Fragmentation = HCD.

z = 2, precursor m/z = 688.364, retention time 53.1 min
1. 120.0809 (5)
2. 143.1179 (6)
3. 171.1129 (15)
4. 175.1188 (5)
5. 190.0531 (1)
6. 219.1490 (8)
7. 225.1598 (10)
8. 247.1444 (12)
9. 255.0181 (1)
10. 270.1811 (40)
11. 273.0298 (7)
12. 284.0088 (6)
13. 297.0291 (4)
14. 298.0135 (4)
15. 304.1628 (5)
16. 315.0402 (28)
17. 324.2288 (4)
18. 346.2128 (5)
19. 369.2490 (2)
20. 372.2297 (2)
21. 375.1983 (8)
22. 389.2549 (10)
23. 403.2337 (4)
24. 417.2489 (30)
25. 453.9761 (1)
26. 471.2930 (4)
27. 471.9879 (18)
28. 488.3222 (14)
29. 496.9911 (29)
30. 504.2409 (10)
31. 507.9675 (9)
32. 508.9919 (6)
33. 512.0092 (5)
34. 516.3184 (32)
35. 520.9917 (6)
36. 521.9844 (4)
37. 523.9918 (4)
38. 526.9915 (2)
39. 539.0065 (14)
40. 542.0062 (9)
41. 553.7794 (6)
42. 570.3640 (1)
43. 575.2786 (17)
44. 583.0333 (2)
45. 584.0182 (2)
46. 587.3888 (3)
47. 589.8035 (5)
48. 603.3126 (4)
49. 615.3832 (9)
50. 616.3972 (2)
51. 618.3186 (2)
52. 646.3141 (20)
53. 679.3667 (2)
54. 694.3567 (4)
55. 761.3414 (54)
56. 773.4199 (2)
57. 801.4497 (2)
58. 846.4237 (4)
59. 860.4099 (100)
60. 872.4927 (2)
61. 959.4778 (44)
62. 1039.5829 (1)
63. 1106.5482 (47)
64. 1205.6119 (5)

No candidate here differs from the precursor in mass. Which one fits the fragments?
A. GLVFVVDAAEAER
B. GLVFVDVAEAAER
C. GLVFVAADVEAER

Pick A, GLVFVVDAAEAER. b and y ions matched: 20 for A, 16 for B and 16 for C.

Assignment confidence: confident
Assigned peaks:
860.4099: y8
761.3414: y7
1106.5482: y10
959.4778: y9
270.1811: b3
516.3184: b5
417.2489: b4
646.3141: y6
575.2786: y5
171.1129: b2
488.3222: a5
247.1444: internal-VF
504.2409: y4
389.2549: a4
615.3832: b6
219.1490: internal-VF-28
375.1983: y3
143.1179: a2
553.7794: y10(2+)
346.2128: internal-VFV
304.1628: y2
175.1188: y1
1205.6119: y11
120.0809: imm(F)
603.3126: y11(2+)
587.3888: a6
801.4497: b8
872.4927: b9